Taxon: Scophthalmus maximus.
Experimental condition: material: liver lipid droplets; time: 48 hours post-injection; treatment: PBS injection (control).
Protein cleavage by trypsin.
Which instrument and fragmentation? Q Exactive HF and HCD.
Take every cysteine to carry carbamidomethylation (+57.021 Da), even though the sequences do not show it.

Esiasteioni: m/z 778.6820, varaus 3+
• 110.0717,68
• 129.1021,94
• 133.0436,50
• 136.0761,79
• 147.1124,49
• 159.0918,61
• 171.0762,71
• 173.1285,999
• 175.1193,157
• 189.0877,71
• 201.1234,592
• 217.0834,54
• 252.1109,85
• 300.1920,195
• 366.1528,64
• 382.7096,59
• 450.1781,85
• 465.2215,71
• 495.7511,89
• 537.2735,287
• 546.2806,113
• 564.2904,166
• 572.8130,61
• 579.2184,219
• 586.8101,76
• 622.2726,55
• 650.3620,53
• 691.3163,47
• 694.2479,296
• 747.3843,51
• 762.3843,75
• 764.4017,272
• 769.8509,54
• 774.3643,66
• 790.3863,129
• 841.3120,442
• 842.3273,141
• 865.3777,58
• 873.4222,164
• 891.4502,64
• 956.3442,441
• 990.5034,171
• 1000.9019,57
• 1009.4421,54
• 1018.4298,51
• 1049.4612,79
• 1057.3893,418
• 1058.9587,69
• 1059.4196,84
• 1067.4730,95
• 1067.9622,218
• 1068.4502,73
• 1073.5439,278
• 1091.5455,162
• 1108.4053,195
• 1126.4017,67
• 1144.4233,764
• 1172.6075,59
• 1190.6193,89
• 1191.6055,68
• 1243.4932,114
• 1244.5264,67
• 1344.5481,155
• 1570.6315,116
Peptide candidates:
* TVVVNHNPETVSTDFDECDR (confident)
Formula: C96H148N28O38S | Calculated monoisotopic mass: 2333.0230 Da | Explained intensity: 77% | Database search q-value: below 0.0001 | Observed mass: 2333.024 Da | Order not fixed by the main ion series: T1-V2, V4-H6, P8-E9, C18-D19
Labelled peaks: 175.1193 [y1]; 450.1781 [y3]; 579.2184 [y4]; 694.2479 [y5]; 841.3120 [y6]; 956.3442 [y7]; 1057.3893 [y8]; 1144.4233 [y9]; 1243.4932 [y10]; 1344.5481 [y11]; 1570.6315 [y13]; 1067.4730 [y18++]; 201.1234 [b2]; 300.1920 [b3]; 650.3620 [b6]; 764.4017 [b7]; 382.7096 [b7++]; 990.5034 [b9]; 495.7511 [b9++]; 1091.5455 [b10]; 546.2806 [b10++]; 1190.6193 [b11]; 1126.4017 [y9-H2O]; 1058.9587 [y18-NH3++]; 747.3843 [b7-NH3]; 1073.5439 [b10-H2O]; 537.2735 [b10-H2O++]; 1172.6075 [b11-H2O]; 586.8101 [b11-H2O++]; 173.1285 [a2]; 171.0762 [int. ST-H2O]; 189.0877 [int. ST]; 217.0834 [int. TD]; 252.1109 [int. NH]; 366.1528 [int. NHN]; 465.2215 [int. VNHN]; 110.0717 [imm(H)]; 133.0436 [imm(C(cam))]